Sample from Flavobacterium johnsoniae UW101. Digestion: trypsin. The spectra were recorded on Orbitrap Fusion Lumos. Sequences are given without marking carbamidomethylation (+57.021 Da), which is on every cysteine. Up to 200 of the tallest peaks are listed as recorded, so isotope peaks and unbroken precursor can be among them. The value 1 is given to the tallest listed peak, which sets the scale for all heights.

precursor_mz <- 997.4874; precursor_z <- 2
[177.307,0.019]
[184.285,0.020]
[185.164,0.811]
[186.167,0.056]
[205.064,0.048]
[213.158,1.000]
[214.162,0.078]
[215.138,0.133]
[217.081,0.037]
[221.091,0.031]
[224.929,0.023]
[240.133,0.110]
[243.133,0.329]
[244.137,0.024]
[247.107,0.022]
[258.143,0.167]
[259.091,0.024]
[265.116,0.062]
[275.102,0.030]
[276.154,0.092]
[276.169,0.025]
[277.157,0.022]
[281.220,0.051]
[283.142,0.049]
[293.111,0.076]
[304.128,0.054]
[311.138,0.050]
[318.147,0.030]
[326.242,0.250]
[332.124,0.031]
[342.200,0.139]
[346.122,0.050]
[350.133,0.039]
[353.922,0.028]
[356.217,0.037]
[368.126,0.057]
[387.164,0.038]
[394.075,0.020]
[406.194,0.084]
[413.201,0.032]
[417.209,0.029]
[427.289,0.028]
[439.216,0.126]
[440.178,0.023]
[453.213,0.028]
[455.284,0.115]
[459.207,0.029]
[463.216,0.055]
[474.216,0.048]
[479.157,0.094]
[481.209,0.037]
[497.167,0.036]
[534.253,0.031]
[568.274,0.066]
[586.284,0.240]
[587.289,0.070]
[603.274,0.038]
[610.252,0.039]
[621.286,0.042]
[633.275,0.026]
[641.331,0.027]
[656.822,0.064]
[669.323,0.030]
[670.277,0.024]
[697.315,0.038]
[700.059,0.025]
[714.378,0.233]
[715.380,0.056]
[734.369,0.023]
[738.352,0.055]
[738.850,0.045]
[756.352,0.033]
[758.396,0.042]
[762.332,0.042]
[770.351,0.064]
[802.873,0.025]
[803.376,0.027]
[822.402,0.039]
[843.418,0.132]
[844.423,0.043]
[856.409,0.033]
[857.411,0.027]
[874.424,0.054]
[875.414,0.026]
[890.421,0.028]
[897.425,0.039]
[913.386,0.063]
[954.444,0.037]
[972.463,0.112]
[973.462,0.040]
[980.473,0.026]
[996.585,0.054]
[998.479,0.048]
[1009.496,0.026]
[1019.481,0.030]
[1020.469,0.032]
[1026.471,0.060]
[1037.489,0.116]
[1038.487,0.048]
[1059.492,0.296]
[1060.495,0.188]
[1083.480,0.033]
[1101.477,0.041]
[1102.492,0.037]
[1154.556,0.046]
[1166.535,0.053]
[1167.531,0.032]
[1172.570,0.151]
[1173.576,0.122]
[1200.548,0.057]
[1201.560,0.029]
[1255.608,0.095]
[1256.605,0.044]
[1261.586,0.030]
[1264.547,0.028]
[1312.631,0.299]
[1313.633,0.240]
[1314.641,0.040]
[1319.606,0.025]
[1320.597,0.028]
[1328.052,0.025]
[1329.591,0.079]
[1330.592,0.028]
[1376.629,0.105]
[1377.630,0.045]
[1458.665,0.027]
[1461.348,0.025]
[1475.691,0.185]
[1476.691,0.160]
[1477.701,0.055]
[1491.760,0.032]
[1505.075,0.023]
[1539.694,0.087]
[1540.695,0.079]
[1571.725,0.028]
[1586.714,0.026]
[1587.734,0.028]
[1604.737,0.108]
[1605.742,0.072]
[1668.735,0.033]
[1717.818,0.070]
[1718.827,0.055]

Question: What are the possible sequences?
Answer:
#1 IVLEYGM(+15.99)LSEEKFYEK	confident

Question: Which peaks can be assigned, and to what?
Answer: b2 (213.158); a2 (185.164); internal LE (243.133); y11-CH4SO (1312.631); y8 (1059.492); b3 (326.242); y11-CH4SO isotope (1313.633); y4 (586.284); y5 (714.378); y8 isotope (1060.495); y12-CH4SO (1475.691); y2-H2O (258.143); y12-CH4SO isotope (1476.691); y9 (1172.570); internal VLE (342.200); internal LE-CO (215.138); y6 (843.418); y3 (439.216); y9 isotope (1173.576); b4 (455.284); y7 (972.463); y13-CH4SO (1604.737); y11 (1376.629); y10-CH4SO (1255.608); y2 (276.154); y12 (1539.694); internal LEY (406.194); y12 isotope (1540.695); b2 isotope (214.162); internal EY (293.111); y13-CH4SO isotope (1605.742); y14-CH4SO (1717.818); y4 isotope (587.289); y4-H2O (568.274); y12(2+) (770.351); internal EY-CO (265.116); internal YGM(+15.99) (368.126); y5 isotope (715.380); a2 isotope (186.167); internal LEYG (463.216); y12-CH4SO 2nd isotope (1477.701); y12-CH4SO(2+) (738.352); y14-CH4SO isotope (1718.827); internal SEE (346.122); internal FY (311.138); internal FY-CO (283.142); internal GM(+15.99) (205.064); internal SEEK (474.216); y9-H2O (1154.556); y11 isotope (1377.630); y12-CH4SO(2+) isotope (738.850); y10-CH4SO isotope (1256.605); y6 isotope (844.423); y7 isotope (973.462); y11-CH4SO 2nd isotope (1314.641); internal EYG (350.133); b7 (822.402); internal SE (217.081); internal YGM(+15.99)L (481.209); y7-H2O (954.444); internal EYGM(+15.99) (497.167); y13 (1668.735); b13-CH4SO (1491.760); internal YG (221.091); internal EEKF (534.253); internal EYG-H2O (332.124); internal GM(+15.99)L (318.147); internal EY-H2O (275.102); internal LSEE (459.207); a4 (427.289); internal KF (276.169); y10 (1319.606); internal LE isotope (244.137); internal EE (259.091); internal FYE (440.178); y2 isotope (277.157)

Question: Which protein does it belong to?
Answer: Heat shock protein Hsp90 (Fjoh_0260, A5FND0), residues 382 to 397.

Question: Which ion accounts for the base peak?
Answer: You are looking at b2 at m/z 213.158, which corresponds to the first 2 residues (IV), charge 1+.

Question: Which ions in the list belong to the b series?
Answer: b2, b3, b4 and b7.